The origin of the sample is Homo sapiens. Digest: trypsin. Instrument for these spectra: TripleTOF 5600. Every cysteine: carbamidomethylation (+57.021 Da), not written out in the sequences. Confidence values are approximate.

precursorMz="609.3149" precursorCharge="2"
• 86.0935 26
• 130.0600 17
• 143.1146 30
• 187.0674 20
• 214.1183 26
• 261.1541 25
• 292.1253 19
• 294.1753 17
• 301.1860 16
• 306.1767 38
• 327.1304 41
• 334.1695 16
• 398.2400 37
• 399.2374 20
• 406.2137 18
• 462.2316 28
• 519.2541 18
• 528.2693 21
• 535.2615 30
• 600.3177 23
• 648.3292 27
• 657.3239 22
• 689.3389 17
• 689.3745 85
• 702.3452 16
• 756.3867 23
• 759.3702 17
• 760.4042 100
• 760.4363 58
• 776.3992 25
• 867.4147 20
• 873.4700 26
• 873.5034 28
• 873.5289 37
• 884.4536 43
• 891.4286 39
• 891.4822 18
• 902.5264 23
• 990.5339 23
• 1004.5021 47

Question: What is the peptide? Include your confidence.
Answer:
  VNLDQLEQMK, firm

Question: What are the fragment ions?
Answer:
m/z 1004.5021: y8
m/z 891.4286: y7
m/z 535.2615: y4
m/z 648.3292: y5
m/z 86.0935: imm L/I
m/z 214.1183: b2
m/z 776.3992: y6
m/z 600.3177: precursor-H2O²⁺
m/z 406.2137: y3
m/z 759.3702: y6-NH3